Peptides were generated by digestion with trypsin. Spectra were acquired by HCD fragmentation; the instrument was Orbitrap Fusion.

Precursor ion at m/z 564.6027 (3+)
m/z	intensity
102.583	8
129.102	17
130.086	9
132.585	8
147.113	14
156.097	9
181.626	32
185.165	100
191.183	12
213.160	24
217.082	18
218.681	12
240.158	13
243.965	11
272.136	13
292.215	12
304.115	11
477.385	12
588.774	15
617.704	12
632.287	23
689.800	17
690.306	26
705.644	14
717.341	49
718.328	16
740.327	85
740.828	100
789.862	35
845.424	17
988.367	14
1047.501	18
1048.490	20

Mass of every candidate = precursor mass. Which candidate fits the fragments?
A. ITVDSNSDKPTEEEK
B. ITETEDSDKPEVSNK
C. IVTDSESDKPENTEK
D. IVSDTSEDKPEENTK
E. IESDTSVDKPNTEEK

(C)

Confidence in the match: almost certain
What each peak is: 147.113 [y1], 717.341 [y6], 1047.501 [y9], 588.774 [y10 2+], 632.287 [y11 2+], 689.800 [y12 2+], 740.327 [y13 2+], 789.862 [y14 2+], 213.160 [b2], 129.102 [y1-H2O], 130.086 [y1-NH3], 185.165 [a2], 217.082 [int TD], 304.115 [int TDS], 690.306 [y12 2+ 13C], 740.828 [y13 2+ 13C]